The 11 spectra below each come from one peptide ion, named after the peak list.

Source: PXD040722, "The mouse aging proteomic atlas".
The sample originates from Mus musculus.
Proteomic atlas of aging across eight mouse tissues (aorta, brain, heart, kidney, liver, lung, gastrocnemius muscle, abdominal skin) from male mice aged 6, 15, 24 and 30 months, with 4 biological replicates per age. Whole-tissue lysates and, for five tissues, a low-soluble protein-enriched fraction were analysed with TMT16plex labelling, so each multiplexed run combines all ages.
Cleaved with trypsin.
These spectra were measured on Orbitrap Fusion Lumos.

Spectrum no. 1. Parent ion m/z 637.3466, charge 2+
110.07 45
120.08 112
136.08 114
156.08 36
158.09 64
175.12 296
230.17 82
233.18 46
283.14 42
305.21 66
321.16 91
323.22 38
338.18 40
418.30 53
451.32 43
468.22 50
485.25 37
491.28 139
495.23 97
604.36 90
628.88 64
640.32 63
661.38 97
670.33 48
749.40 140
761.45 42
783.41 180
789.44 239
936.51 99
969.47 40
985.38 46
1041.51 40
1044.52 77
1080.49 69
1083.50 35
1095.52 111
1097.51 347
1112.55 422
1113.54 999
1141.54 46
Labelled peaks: 175.12 = y1 | 338.18 = y2 | 485.25 = y3 | 670.33 = y5 | 783.41 = y6 | 491.28 = b2 | 604.36 = b3 | 661.38 = b4 | 789.44 = b5 | 936.51 = b6 | 158.09 = y1-NH3 | 321.16 = y2-NH3 | 468.22 = y3-NH3 | 761.45 = a5 | 120.08 = immonium F | 136.08 = immonium Y | 305.21 = intact tag
Suggested sequence: [TMTpro]-GELGQFYR
Match confidence: 99%
Not ruled out: none found
Theoretical neutral mass: 1272.6787 Da
Precursor mass error: -0.1 ppm
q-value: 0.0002

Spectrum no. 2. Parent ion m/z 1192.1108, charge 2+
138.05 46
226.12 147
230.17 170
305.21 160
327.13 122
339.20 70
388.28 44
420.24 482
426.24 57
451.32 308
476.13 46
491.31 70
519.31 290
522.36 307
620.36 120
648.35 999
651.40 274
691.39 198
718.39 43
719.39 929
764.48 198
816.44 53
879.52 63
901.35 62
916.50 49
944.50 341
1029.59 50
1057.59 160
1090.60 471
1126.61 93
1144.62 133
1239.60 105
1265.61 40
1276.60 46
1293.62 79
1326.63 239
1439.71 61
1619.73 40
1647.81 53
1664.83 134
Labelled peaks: 451.32 = y1 | 522.36 = y2 | 651.40 = y3 | 764.48 = y4 | 879.52 = y5 | 1090.60 = y7 | 1239.60 = y8 | 1326.63 = y9 | 1439.71 = y10 | 1664.83 = y12 | 420.24 = b1 | 519.31 = b2 | 648.35 = b3 | 719.39 = b4 | 816.44 = b5 | 944.50 = b6 | 1057.59 = b7 | 1144.62 = b8 | 1293.62 = b9 | 1619.73 = b12 | 1647.81 = y12-NH3 | 1126.61 = b8-H2O | 1276.60 = b9-NH3 | 491.31 = a2 | 620.36 = a3 | 691.39 = a4 | 916.50 = a6 | 1029.59 = a7 | 1265.61 = a9 | 226.12 = PQ internal | 327.13 = PND internal | 339.20 = PQI internal | 426.24 = PQIS internal | 476.13 = C[+45.9877]PND internal | 305.21 = intact tag
Suggested sequence: [+304.2071]-DVEAPQISC[+45.9877]PNDIEAK[+304.2071]
Match confidence: 90%
Not ruled out: none found

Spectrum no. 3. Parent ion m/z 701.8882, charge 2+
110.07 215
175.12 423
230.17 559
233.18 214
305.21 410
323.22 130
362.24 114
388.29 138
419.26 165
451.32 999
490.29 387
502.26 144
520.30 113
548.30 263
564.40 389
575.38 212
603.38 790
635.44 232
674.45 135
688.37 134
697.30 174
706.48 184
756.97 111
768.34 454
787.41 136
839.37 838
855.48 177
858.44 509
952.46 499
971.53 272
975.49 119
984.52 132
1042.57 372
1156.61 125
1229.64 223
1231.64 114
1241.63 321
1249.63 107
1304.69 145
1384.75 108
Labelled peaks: 451.32 = y1 | 564.40 = y2 | 635.44 = y3 | 706.48 = y4 | 855.48 = y5 | 984.52 = y6 | 419.26 = b1 | 548.30 = b2 | 697.30 = b3 | 768.34 = b4 | 839.37 = b5 | 952.46 = b6 | 520.30 = a2 | 305.21 = intact tag
Suggested sequence: [+304.2071]-NEC[+45.9877]AAIK[+304.2071]
Match confidence: 90%
Not ruled out: none found

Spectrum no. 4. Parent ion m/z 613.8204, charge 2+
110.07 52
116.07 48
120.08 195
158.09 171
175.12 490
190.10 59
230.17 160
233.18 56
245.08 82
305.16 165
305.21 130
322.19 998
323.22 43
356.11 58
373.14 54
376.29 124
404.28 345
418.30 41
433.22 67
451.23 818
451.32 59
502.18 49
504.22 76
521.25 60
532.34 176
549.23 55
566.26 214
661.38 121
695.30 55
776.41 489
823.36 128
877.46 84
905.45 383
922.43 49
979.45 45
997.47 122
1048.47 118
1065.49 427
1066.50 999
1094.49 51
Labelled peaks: 175.12 = y1 | 322.19 = y2 | 451.23 = y3 | 566.26 = y4 | 695.30 = y5 | 823.36 = y6 | 404.28 = b1 | 532.34 = b2 | 661.38 = b3 | 776.41 = b4 | 905.45 = b5 | 158.09 = y1-NH3 | 305.16 = y2-NH3 | 433.22 = y3-H2O | 549.23 = y4-NH3 | 376.29 = a1 | 877.46 = a5 | 245.08 = ED internal | 373.14 = QED internal | 502.18 = QEDE internal | 120.08 = immonium F | 305.21 = intact tag
Suggested sequence: [TMTpro]-VQEDEFR
Match confidence: 99%
Not ruled out: none found
Theoretical neutral mass: 1225.6264 Da
Precursor mass error: -0.1 ppm
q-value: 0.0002

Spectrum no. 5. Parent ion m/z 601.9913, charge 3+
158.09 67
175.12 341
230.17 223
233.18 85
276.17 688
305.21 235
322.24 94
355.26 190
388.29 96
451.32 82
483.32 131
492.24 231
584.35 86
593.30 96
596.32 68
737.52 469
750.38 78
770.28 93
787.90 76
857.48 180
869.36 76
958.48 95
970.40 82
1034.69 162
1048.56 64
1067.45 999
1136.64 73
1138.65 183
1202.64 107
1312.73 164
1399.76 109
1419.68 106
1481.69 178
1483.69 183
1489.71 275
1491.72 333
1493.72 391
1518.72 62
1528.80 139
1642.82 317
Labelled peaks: 175.12 = y1 | 276.17 = y2 | 492.24 = y4 | 770.28 = y6 | 869.36 = y7 | 970.40 = y8 | 1067.45 = y9 | 737.52 = b1 | 1034.69 = b4 | 1312.73 = b6 | 1399.76 = b7 | 1528.80 = b8 | 158.09 = y1-NH3 | 596.32 = precursor-NH3³⁺ | 305.21 = intact tag
Suggested sequence: [+304.2071]-K[+304.2071]PTVC[+45.9877]ESETR
Match confidence: 90%
Not ruled out: none found

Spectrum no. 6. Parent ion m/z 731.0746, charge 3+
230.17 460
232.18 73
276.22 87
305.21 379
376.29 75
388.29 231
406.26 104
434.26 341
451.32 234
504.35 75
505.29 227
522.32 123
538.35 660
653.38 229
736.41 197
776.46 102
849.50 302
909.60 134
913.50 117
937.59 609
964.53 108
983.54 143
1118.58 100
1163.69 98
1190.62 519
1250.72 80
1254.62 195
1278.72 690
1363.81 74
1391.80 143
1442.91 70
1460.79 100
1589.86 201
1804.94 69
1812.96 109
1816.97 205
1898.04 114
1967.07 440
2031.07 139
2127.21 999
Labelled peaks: 451.32 = y1 | 538.35 = y2 | 653.38 = y3 | 913.50 = y5 | 1254.62 = y8 | 434.26 = b1 | 505.29 = b2 | 937.59 = b3 | 1163.69 = b5 | 1278.72 = b6 | 1391.80 = b7 | 736.41 = y4-CH4SO | 849.50 = y5-CH4SO | 964.53 = y6-CH4SO | 1190.62 = y8-CH4SO | 1589.86 = b9-CH4SO | 406.26 = a1 | 909.60 = a3 | 1250.72 = a6 | 1363.81 = a7 | 504.35 = AK[TMTpro] internal | 305.21 = intact tag
Suggested sequence: [TMTpro]-EAK[TMTpro]PEDLM[Oxidation]DSK[TMTpro]
Match confidence: 95%
Not ruled out: none found
Theoretical neutral mass: 2190.2024 Da
Precursor mass error: -0.2 ppm
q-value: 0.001

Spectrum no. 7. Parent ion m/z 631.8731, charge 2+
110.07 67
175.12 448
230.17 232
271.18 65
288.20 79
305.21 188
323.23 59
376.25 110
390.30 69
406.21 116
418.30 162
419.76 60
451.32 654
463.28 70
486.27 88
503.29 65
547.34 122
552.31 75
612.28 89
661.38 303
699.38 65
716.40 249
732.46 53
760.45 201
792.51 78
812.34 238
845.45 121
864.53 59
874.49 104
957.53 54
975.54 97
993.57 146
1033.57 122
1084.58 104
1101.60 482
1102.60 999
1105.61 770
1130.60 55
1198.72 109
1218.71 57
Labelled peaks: 175.12 = y1 | 288.20 = y2 | 503.29 = y4 | 716.40 = y6 | 845.45 = y7 | 418.30 = b1 | 547.34 = b2 | 661.38 = b3 | 760.45 = b4 | 874.49 = b5 | 975.54 = b6 | 271.18 = y2-NH3 | 486.27 = y4-NH3 | 699.38 = y6-NH3 | 957.53 = b6-H2O | 390.30 = a1 | 732.46 = a4 | 305.21 = intact tag
Suggested sequence: [TMTpro]-LENVNTLR
Match confidence: 99%
Not ruled out: none found
Theoretical neutral mass: 1261.7315 Da
Precursor mass error: +0.1 ppm
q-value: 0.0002

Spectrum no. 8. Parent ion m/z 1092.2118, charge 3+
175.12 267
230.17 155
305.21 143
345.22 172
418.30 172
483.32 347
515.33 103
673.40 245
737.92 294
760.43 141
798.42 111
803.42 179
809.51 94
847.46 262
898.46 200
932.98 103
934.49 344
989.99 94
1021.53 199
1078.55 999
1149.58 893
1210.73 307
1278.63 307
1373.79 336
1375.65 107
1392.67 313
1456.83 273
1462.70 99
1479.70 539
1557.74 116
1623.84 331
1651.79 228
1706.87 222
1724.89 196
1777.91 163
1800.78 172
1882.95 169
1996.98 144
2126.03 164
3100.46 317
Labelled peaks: 175.12 = y1 | 345.22 = y3 | 515.33 = y5 | 673.40 = y7 | 760.43 = y8 | 847.46 = y9 | 934.49 = y10 | 1021.53 = y11 | 1078.55 = y12 | 1149.58 = y13 | 1278.63 = y14 | 1392.67 = y15 | 1479.70 = y16 | 1651.79 = y18 | 1800.78 = y19 | 418.30 = b1 | 483.32 = b3²⁺ | 1210.73 = b6 | 1373.79 = b7 | 737.92 = b8²⁺ | 1623.84 = b9 | 1724.89 = b10 | 898.46 = b11²⁺ | 1882.95 = b12 | 1996.98 = b13 | 2126.03 = b14 | 1375.65 = y15-NH3 | 1456.83 = b8-H2O | 803.42 = b9-H2O²⁺ | 1706.87 = b10-H2O | 1777.91 = b11-H2O | 932.98 = b12-H2O²⁺ | 989.99 = b13-H2O²⁺ | 305.21 = intact tag
Suggested sequence: [+304.2071]-LK[+304.2071]DSGTYTC[+45.9877]TASNEAGSSSSSAAVAVR
Match confidence: 90%
Not ruled out: none found

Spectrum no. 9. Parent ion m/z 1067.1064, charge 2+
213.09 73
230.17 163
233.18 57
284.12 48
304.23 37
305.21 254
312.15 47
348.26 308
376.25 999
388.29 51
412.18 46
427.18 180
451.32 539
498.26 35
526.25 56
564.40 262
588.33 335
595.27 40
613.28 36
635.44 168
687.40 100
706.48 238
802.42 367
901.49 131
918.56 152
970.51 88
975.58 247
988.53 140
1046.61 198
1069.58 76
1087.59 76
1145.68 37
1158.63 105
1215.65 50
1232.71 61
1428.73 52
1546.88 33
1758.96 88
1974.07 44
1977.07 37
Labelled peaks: 451.32 = y1 | 564.40 = y2 | 635.44 = y3 | 706.48 = y4 | 918.56 = y6 | 975.58 = y7 | 1046.61 = y8 | 1145.68 = y9 | 1232.71 = y10 | 376.25 = b1 | 588.33 = b3 | 687.40 = b4 | 802.42 = b5 | 901.49 = b6 | 988.53 = b7 | 1087.59 = b8 | 1158.63 = b9 | 1215.65 = b10 | 970.51 = b7-H2O | 1069.58 = b8-H2O | 348.26 = a1 | 213.09 = PD internal | 284.12 = PDA internal | 312.15 = PDV internal | 427.18 = PDVD internal | 526.25 = PDVDV internal | 613.28 = PDVDVS internal | 305.21 = intact tag
Suggested sequence: [TMTpro]-APDVDVSVAGPDAALK[TMTpro]
Match confidence: 99%
Not ruled out: none found
Theoretical neutral mass: 2132.1974 Da
Precursor mass error: +0.4 ppm
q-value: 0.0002

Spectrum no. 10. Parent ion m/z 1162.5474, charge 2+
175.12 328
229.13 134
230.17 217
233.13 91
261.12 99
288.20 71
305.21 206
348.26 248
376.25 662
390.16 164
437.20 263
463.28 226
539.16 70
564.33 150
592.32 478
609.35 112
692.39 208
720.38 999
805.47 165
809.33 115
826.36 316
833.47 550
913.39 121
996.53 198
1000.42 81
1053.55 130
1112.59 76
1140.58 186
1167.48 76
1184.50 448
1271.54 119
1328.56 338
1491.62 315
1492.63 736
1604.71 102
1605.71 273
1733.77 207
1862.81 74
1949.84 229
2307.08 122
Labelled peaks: 175.12 = y1 | 288.20 = y2 | 437.20 = y3 | 826.36 = y6 | 913.39 = y7 | 1000.42 = y8 | 1184.50 = y10 | 1271.54 = y11 | 1328.56 = y12 | 1491.62 = y13 | 1604.71 = y14 | 376.25 = b1 | 463.28 = b2 | 592.32 = b3 | 720.38 = b4 | 833.47 = b5 | 996.53 = b6 | 1053.55 = b7 | 1140.58 = b8 | 809.33 = y6-NH3 | 1167.48 = y10-NH3 | 348.26 = a1 | 564.33 = a3 | 692.39 = a4 | 805.47 = a5 | 1112.59 = a8 | 233.13 = PY-CO internal | 261.12 = PY internal | 390.16 = PYE internal | 539.16 = PYEC[+45.9877] internal | 305.21 = intact tag
Suggested sequence: [+304.2071]-ASEQIYGSPSSSPYEC[+45.9877]LR
Match confidence: 90%
Not ruled out: none found

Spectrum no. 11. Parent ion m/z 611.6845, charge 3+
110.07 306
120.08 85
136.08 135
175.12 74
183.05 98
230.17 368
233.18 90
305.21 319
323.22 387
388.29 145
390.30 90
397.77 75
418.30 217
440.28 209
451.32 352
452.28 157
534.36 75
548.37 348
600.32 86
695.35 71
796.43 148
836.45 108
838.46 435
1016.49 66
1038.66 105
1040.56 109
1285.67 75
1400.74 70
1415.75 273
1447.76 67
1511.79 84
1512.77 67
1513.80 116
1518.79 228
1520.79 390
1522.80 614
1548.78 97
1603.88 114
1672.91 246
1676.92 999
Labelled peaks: 451.32 = y1 | 548.37 = y2 | 1415.75 = y9 | 418.30 = b1 | 695.35 = b3 | 1016.49 = b6 | 1285.67 = b8 | 390.30 = a1 | 136.08 = immonium Y | 305.21 = intact tag
Suggested sequence: [+304.2071]-IC[+45.9877]QTYGLRPK[+304.2071]
Match confidence: 90%
Not ruled out: none found